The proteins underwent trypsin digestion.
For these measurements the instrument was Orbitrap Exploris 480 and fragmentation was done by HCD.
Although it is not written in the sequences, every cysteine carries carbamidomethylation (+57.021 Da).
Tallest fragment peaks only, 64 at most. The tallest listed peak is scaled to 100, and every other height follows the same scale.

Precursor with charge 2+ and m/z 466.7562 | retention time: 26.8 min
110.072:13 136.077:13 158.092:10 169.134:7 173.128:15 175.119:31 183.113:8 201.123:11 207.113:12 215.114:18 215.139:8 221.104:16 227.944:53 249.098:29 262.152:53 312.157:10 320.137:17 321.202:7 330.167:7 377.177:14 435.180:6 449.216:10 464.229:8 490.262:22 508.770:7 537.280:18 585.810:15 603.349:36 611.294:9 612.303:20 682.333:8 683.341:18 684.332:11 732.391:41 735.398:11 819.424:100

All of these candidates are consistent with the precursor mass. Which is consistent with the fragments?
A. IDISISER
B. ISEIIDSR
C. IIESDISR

B: ISEIIDSR. Matched b and y ions per candidate: 2 for A, 9 for B and 4 for C.

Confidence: near certain, 99%
Fragment assignments:
mz,ion
158.092,y_1-NH3+
173.128,a_2+
175.119,y_1+
183.113,b_2-H2O+
201.123,b_2+
262.152,y_2+
312.157,b_3-H2O+
330.167,b_3+
377.177,y_3+
490.262,y_4+
603.349,y_5+
732.391,y_6+
819.424,y_7+